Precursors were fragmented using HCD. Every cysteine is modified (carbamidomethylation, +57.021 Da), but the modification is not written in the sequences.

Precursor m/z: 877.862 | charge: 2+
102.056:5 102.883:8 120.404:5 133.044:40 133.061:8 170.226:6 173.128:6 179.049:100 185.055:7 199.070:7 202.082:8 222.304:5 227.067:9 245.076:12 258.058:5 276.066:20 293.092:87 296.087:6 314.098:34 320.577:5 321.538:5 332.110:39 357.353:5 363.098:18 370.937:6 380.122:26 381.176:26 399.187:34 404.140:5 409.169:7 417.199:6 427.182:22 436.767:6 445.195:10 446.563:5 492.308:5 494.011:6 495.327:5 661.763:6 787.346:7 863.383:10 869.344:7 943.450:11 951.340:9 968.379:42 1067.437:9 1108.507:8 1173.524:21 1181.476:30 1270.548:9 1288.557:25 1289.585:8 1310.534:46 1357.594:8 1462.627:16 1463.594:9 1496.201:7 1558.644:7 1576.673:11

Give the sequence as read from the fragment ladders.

The precursor's neutral mass is 1753.709 Da, given m/z 877.862 and charge 2+.

Reading from the C-terminal end, the y series starts at water plus a proton (19.018):
y1 179.049: +160.031 = C(+57.02)
y2 293.092: +114.043 = N
y3 380.122: +87.030 = S
y? 968.379: +588.257 = an unresolved gap
y? 1067.437: +99.058 = V
y? 1181.476: +114.039 = N
y? 1310.534: +129.058 = E
Gap from the last y ion to MH+: 444.18 = an unresolved gap

b ions in order from the N-terminus, measured from a proton (1.007):
b2 245.076: +244.069 = a gap that fits D + E, or M(+15.99) + P (order open)
b3 332.110: +87.034 = S
b4 445.195: +113.085 = L/I
b? 787.346: +342.151 = an unresolved gap
b? 943.450: +156.104 = R
b? 1173.524: +230.074 = a gap that fits E + T (order open)
b? 1288.557: +115.033 = D
b? 1462.627: +174.070 = tentatively S + S
b? 1576.673: +114.046 = N
From the final b ion to the full peptide (MH+, water subtracted): 160.03 = C(+57.02)

Between the cleavages of b 1288.557 and y 380.122, by the precursor mass: 87.04 = S

These singly charged ions give only part of the sequence: (244.069 Da)SLENVR(230.074 Da)DSSNC. Each L may be isoleucine.

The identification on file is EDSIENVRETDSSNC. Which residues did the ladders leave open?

244.069 Da is ED, whose residues add up to 244.070.
230.074 Da is ET, whose residues add up to 230.090.
Calculated mass 1753.706 Da; observed 1753.709 Da.

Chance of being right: 99%
Interpreted peaks: a1 (102.056), C(cam) immonium (133.044), y1 (179.049), int(SN) (202.082), b2-H2O (227.067), b2 (245.076), y2-NH3 (276.066), y2 (293.092), b3-H2O (314.098), b3 (332.110), y3-NH3 (363.098), y3 (380.122), int(DSSN) (404.140), a4 (417.199), b4-H2O (427.182), b4 (445.195), b7 (787.346), precursor-NH3++ (869.344), b8 (943.450), y8-NH3 (951.340), y8 (968.379), y9 (1067.437), b10 (1173.524), y10 (1181.476), b11-H2O (1270.548), b11 (1288.557), y11 (1310.534), b12-H2O (1357.594), b13 (1462.627), b14-H2O (1558.644), b14 (1576.673)